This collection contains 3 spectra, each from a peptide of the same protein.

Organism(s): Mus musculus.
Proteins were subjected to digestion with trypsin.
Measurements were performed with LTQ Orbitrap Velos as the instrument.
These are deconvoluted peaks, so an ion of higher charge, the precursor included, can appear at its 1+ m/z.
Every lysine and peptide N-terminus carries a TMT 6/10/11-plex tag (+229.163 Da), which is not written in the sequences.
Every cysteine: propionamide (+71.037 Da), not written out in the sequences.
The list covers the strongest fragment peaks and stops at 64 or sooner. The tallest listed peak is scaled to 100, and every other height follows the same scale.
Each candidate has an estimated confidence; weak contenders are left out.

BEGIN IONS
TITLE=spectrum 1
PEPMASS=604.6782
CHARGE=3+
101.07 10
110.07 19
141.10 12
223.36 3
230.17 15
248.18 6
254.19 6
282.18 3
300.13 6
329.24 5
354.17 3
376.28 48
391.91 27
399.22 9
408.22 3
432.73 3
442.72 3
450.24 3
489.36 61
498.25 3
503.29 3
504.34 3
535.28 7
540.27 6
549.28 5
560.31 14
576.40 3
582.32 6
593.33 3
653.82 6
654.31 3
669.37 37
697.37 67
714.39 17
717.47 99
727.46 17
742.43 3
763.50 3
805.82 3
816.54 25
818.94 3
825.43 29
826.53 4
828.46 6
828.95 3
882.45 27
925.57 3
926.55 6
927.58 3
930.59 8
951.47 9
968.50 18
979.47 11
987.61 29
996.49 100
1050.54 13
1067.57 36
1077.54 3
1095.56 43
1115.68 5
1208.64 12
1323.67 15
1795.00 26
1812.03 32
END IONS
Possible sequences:
1) VCGHQGNVLDIK | very high
Explained peaks:
mz,ion
101.07,Imm-Q
110.07,Imm-H
230.17,cleaved tag
300.13,internal-QGN
329.24,b1
376.28,y1
432.73,b6-H2O 2+
489.36,y2
503.29,b2
560.31,b3
653.82,b10-NH3 2+
669.37,a4
697.37,b4
717.47,y4
816.54,y5
825.43,b5
882.45,b6
930.59,y6
968.50,a7
979.47,b7-NH3
987.61,y7
996.49,b7
1067.57,a8
1077.54,b8-H2O
1095.56,b8
1208.64,b9
1323.67,b10
1812.03,p

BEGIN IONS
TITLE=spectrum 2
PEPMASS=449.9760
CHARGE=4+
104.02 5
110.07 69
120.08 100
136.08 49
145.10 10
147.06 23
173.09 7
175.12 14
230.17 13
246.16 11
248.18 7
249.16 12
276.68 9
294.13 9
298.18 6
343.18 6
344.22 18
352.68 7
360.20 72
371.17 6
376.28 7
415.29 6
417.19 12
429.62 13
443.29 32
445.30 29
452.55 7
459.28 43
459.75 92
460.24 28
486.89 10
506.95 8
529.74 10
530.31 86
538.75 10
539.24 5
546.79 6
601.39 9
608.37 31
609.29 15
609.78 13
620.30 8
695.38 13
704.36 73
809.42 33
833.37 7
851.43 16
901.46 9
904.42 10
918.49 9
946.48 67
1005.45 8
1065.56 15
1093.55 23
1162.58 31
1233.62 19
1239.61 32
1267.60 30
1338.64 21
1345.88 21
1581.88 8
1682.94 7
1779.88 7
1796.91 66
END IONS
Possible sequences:
1) NVHDNHFCAVNAR | very high
Explained peaks:
mz,ion
110.07,Imm-H
120.08,Imm-F
175.12,y1
230.17,cleaved tag
246.16,y2
343.18,y3-NH3
344.22,b1
352.68,y6 2+
360.20,y3
415.29,a2
443.29,b2
459.28,y4
530.31,y5
609.29,y10 2+
695.38,b4
704.36,y6
809.42,b5
851.43,y7
918.49,a6
946.48,b6
1065.56,a7
1093.55,b7
1239.61,a8
1267.60,b8
1338.64,b9
1796.91,p

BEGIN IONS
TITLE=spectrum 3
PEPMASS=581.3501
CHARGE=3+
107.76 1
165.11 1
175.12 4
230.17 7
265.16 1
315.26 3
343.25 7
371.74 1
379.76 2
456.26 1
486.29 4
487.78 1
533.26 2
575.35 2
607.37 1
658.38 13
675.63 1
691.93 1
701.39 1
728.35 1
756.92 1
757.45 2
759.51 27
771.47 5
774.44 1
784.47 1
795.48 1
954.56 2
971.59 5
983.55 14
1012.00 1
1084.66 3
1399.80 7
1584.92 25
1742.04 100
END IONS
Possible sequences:
1) IWEIPDGGLKR | very high
Explained peaks:
mz,ion
175.12,y1
230.17,cleaved tag
315.26,a1
343.25,b1
371.74,y5-NH3 2+
486.29,y7 2+
575.35,p-H2O 3+
607.37,y9 2+
658.38,b3
759.51,y5
771.47,b4
784.47,b10 2+
954.56,y7-NH3
971.59,y7
983.55,b6
1084.66,y8
1399.80,y10
1742.04,p

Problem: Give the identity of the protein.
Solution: Coronin-2B (Coro2b, Q8BH44).

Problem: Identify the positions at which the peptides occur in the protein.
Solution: NVHDNHFCAVNAR (39-51), VCGHQGNVLDIK (83-94), IWEIPDGGLKR (114-124).

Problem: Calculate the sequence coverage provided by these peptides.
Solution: 8% coverage, from 36 of 480 residues.